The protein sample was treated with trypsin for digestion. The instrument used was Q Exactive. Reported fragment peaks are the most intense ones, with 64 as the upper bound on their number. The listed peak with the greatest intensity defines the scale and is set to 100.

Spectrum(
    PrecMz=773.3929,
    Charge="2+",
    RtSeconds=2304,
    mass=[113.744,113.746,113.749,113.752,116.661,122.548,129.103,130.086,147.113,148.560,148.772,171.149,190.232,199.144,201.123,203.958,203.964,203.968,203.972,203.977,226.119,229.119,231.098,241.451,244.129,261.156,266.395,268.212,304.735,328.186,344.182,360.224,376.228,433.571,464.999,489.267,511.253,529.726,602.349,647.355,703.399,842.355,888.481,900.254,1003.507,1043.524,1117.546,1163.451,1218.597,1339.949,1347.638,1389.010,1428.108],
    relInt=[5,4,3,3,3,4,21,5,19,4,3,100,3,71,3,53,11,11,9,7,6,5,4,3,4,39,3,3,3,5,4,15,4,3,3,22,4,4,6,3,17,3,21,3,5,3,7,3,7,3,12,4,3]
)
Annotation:
y1-H2O 129.103
y1-NH3 130.086
y1 147.113
a2 171.149
b2 199.144
int(VE-CO) 201.123
int(VE) 229.119
int(ET) 231.098
y2-NH3 244.129
y2 261.156
b3 328.186
int(TIE) 344.182
y3 360.224
y4 489.267
y5 602.349
y6 703.399
y8 888.481
y9 1003.507
y10 1117.546
y11 1218.597
y12 1347.638
Likeliest peptide: VVETNDGQTIEVNK (confidence 99%)
Formula: C64H108N18O26
Theoretical neutral mass: 1544.7682 Da
Matched intensity: 68%
Bond coverage: 11 of 13
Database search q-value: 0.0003
Specificity: one end was not made by the enzyme